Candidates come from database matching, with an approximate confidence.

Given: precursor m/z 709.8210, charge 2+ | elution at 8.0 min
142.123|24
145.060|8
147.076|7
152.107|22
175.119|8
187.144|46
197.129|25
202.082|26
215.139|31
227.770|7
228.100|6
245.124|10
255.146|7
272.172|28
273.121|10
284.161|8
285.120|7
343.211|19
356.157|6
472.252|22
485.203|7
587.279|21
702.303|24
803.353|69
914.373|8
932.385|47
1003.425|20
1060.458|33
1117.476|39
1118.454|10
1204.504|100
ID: LTSGGAETDDEAPR, probability 0.99
Modified residues: none
Monoisotopic mass: 1417.6321 Da
Explained intensity: 85%
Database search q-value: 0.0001
Protein match: Lipoprotein (MXAN_3690, Q1D646)
Observed mass: 1417.627 Da
Order not shown by the fragments: L1-T2
Assignments:
* 145.060 = int SG
* 175.119 = y1+
* 187.144 = a2+
* 197.129 = b2-H2O+
* 202.082 = int SGG
* 215.139 = b2+
* 255.146 = y2-NH3+
* 272.172 = y2+
* 273.121 = int SGGA
* 284.161 = b3-H2O+
* 343.211 = y3+
* 472.252 = y4+
* 587.279 = y5+
* 702.303 = y6+
* 803.353 = y7+
* 914.373 = y8-H2O+
* 932.385 = y8+
* 1003.425 = y9+
* 1060.458 = y10+
* 1117.476 = y11+
* 1204.504 = y12+

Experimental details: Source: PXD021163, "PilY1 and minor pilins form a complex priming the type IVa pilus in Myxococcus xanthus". The sample was prepared from Myxococcus xanthus DK 1622. Digestion of the proteins employed trypsin. Instrument of acquisition: Q Exactive.